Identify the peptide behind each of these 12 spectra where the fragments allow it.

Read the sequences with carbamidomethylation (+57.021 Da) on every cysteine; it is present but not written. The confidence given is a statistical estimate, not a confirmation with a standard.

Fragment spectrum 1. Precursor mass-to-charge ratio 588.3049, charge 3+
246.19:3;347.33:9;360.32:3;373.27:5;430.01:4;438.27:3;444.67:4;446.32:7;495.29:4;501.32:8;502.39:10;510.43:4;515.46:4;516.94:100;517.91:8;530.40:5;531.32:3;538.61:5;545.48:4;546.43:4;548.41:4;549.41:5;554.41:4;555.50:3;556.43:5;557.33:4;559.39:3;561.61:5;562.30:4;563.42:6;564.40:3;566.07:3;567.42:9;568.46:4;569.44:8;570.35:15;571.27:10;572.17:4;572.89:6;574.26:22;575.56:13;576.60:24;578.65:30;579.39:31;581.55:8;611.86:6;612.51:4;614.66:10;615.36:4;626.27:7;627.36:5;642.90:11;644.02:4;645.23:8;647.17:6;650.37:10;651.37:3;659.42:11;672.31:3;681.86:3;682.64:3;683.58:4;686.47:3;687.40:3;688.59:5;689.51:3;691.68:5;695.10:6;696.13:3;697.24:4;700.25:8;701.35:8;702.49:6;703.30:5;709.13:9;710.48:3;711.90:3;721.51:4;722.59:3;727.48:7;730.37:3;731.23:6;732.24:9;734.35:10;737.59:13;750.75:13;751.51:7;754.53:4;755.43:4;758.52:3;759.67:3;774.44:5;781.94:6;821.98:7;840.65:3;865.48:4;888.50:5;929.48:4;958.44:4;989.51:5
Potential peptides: no confident match

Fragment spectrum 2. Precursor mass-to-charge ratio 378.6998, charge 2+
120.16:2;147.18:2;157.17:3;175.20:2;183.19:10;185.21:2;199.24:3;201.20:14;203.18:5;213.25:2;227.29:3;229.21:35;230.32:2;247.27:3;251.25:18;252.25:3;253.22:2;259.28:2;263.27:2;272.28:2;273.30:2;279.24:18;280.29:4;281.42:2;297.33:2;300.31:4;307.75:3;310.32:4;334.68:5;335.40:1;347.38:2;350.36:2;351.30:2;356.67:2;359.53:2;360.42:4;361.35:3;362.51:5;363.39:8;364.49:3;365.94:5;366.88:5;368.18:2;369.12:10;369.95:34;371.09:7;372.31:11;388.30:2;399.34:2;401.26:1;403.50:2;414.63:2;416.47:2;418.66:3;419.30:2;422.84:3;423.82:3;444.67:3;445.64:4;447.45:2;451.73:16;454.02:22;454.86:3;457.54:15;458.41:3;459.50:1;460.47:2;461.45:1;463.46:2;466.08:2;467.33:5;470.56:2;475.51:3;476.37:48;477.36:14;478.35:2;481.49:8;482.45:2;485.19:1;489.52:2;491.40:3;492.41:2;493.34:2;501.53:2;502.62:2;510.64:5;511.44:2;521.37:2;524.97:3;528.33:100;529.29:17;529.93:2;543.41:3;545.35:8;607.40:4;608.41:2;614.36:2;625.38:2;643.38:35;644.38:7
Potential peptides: no peptide assigned

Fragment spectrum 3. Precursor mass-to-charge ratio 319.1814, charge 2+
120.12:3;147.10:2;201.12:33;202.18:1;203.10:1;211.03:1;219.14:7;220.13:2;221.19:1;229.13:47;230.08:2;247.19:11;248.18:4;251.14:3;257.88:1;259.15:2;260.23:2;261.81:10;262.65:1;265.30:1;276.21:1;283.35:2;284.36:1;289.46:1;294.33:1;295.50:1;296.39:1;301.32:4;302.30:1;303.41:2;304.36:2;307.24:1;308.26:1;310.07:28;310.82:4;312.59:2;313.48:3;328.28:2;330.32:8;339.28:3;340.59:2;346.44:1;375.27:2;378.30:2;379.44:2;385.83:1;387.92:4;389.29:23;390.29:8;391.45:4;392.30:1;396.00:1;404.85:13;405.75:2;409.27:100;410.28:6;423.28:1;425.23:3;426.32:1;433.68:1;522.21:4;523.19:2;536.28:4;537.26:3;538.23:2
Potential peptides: no peptide assigned

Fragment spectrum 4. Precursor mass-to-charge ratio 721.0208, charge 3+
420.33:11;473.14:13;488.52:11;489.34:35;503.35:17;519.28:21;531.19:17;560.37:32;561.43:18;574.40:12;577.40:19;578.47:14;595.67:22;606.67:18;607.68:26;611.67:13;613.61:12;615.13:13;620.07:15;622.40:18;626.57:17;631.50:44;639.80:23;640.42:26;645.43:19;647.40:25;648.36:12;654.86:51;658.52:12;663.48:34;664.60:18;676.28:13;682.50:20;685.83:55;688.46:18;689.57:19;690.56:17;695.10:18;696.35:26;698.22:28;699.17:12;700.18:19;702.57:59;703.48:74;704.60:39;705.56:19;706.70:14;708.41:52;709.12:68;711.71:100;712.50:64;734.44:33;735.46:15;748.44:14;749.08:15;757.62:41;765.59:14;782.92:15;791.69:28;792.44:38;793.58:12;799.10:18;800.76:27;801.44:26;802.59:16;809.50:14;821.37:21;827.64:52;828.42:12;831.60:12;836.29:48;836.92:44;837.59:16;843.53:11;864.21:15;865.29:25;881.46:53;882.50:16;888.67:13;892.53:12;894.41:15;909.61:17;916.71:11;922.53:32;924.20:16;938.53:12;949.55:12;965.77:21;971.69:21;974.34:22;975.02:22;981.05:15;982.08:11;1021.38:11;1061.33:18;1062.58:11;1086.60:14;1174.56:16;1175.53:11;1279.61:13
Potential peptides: no confident match

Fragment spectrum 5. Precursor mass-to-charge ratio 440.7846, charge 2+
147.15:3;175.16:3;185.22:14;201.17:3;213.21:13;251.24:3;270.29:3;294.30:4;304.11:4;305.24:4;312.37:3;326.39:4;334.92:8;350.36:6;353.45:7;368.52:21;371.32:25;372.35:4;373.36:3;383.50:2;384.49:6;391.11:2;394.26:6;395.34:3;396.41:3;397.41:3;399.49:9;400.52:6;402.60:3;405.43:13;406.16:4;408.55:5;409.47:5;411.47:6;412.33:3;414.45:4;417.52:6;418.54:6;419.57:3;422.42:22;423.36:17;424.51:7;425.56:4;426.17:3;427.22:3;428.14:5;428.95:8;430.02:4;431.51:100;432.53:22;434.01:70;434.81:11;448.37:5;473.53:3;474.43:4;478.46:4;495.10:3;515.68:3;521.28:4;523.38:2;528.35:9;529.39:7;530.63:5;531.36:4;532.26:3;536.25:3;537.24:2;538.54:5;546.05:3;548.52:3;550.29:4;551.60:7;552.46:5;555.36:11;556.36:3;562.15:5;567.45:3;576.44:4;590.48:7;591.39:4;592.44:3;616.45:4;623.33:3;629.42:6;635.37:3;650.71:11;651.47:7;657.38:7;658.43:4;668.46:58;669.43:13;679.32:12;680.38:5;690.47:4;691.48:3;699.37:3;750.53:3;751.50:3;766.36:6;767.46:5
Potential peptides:
#1 IVLLHGTK | uncertain
Annotation:
- y1+, 147.15
- a2+, 185.22
- b2+, 213.21
- y3+, 305.24
- p-H2O++, 431.51
- y5+, 555.36
- y5+ isotope, 556.36
- b5+, 576.44
- y6+, 668.46
- y6+ isotope, 669.43

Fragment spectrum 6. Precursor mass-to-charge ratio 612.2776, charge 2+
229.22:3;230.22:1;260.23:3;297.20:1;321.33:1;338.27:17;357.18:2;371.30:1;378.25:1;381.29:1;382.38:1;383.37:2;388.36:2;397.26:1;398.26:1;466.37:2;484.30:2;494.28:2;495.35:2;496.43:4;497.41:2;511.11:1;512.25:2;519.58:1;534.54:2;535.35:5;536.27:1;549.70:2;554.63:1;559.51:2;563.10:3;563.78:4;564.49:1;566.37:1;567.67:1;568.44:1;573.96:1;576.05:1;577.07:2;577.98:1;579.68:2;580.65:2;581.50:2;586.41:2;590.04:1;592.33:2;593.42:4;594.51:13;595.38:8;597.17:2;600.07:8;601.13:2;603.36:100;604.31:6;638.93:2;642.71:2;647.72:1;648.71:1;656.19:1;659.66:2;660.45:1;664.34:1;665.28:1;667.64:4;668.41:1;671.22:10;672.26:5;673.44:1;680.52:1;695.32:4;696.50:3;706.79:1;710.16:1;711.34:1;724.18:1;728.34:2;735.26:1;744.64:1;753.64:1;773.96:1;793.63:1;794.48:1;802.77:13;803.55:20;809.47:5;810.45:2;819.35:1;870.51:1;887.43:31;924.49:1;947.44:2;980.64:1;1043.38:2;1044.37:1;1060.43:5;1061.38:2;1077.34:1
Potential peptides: unassigned

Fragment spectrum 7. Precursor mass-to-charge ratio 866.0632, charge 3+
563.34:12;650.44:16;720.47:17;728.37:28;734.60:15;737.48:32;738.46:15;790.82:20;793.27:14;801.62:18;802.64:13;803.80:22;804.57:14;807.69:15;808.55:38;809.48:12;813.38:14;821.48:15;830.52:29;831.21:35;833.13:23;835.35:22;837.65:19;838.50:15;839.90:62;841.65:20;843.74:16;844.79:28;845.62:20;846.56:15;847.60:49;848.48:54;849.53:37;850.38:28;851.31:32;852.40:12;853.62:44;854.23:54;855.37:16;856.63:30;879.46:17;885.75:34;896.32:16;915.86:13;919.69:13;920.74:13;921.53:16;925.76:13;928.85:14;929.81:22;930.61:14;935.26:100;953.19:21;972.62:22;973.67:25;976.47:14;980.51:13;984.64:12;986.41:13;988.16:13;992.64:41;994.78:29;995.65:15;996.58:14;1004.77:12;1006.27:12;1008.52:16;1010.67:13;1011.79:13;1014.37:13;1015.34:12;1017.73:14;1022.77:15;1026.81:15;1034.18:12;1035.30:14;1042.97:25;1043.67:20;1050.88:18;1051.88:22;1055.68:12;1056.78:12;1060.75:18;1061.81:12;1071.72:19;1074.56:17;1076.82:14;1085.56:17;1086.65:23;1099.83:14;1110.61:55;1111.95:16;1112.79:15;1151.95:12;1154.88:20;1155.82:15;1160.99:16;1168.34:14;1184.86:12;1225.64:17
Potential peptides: unknown

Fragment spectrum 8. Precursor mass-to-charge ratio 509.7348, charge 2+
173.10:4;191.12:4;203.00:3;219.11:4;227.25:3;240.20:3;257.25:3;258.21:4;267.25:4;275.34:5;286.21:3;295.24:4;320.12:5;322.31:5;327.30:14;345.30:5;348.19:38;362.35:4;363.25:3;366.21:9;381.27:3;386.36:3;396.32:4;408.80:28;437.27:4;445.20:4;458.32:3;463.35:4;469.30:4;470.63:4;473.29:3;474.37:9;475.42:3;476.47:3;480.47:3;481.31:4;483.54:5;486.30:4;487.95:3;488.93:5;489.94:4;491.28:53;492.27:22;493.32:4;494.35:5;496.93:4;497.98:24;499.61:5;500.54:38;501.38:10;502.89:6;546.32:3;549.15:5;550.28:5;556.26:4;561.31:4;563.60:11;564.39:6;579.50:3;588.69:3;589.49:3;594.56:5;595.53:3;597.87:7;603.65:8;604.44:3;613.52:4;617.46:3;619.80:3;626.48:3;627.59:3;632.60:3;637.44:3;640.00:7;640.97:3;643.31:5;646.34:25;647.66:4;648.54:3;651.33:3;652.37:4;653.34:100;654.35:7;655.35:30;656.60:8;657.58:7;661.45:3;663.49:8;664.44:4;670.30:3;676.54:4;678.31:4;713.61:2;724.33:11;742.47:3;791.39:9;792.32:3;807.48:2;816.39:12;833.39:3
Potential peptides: none found

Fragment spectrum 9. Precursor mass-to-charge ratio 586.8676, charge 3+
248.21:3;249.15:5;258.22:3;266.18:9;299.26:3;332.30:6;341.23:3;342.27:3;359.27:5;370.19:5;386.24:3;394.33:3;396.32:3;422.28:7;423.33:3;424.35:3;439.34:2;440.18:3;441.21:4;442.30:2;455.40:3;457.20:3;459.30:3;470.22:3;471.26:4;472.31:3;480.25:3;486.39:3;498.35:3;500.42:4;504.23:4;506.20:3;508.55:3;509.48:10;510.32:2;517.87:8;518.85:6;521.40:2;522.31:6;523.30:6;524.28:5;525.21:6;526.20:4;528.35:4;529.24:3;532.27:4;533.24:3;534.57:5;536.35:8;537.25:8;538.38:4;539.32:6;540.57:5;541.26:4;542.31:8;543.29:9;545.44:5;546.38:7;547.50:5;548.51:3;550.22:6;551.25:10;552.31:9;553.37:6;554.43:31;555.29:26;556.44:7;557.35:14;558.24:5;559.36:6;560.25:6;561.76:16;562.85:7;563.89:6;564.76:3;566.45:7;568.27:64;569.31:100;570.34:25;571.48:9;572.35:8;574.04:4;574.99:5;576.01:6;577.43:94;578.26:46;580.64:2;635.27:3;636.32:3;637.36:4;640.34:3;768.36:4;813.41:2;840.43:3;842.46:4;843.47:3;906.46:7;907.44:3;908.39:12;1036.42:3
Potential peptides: no confident match

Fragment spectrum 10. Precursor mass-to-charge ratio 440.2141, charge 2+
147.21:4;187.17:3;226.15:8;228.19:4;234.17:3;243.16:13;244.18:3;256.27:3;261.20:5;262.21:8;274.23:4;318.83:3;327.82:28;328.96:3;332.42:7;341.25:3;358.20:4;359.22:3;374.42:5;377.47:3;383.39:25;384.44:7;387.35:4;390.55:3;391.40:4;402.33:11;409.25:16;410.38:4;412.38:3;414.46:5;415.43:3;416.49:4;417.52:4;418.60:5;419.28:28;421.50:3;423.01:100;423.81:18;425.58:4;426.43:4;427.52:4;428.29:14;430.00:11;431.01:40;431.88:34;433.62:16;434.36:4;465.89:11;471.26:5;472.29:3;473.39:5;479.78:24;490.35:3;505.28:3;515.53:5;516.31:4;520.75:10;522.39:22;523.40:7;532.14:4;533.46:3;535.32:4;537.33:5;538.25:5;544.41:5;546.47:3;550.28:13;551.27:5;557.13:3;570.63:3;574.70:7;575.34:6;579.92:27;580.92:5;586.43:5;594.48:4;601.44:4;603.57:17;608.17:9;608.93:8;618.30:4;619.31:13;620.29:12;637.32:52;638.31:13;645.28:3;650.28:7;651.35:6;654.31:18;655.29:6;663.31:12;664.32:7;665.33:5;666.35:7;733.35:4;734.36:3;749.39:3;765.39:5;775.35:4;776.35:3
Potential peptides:
#1 NQDIFDK | probable
Annotation:
- y1+, 147.21
- b2-NH3+, 226.15
- b2+, 243.16
- y2+, 262.21
- b3+, 358.20
- y6++, 383.39
- y3+, 409.25
- y3+ isotope, 410.38
- p-H2O++, 431.01
- b4+, 471.26
- y4+, 522.39
- y4+ isotope, 523.40
- b5+, 618.30
- y5-H2O+, 619.31
- y5+, 637.32
- y5+ isotope, 638.31
- b6+, 733.35
- y6+, 765.39

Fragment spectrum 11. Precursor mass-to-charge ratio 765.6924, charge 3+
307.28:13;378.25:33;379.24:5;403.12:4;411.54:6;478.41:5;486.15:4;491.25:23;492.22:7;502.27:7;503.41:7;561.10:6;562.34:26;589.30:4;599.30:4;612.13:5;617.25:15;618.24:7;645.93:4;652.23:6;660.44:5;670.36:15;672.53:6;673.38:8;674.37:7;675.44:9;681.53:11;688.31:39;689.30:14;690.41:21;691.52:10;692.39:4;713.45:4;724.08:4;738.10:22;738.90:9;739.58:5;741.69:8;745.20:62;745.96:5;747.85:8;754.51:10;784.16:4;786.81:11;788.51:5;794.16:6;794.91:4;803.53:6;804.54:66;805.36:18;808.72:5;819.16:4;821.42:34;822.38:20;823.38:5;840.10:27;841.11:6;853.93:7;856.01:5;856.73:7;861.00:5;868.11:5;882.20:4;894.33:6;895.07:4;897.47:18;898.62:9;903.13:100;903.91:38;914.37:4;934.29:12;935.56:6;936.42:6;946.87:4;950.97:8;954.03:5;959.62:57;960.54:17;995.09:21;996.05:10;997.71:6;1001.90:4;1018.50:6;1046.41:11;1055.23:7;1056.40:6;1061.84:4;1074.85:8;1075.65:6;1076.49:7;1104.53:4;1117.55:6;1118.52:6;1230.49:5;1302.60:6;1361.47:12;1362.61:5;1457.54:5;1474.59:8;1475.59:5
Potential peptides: no confident match

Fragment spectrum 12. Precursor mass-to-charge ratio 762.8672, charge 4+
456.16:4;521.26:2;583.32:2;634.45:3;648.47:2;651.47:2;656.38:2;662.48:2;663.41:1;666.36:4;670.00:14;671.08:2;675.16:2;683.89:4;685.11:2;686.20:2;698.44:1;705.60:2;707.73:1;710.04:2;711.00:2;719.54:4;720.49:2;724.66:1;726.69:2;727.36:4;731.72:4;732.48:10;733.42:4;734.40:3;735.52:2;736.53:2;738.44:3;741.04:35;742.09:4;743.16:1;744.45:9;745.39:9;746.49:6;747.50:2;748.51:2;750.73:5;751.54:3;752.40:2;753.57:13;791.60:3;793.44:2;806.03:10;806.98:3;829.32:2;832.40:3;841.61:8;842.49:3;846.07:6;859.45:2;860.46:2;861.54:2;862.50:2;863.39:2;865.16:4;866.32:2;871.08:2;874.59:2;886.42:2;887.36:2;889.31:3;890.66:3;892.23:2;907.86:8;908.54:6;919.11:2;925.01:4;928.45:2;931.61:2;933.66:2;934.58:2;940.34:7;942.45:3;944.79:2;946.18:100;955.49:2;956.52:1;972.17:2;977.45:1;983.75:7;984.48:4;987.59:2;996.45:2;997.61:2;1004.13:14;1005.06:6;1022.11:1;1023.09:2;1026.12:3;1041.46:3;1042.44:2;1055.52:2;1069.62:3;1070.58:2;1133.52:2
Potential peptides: not identified

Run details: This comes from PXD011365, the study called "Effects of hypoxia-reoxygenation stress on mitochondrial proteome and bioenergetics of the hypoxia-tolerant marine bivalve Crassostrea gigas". The origin of the sample is Magallana gigas. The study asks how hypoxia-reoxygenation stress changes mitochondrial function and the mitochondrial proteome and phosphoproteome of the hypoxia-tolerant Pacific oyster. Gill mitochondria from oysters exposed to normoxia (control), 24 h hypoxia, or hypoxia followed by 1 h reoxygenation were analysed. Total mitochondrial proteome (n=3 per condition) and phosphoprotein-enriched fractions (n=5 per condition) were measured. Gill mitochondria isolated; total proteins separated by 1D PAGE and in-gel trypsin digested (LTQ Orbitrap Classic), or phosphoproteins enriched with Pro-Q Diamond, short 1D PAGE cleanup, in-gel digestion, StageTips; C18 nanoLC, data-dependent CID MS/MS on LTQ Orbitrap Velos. enzyme=trypsin. Fragments were measured at unit resolution, so match them within 0.5 m/z.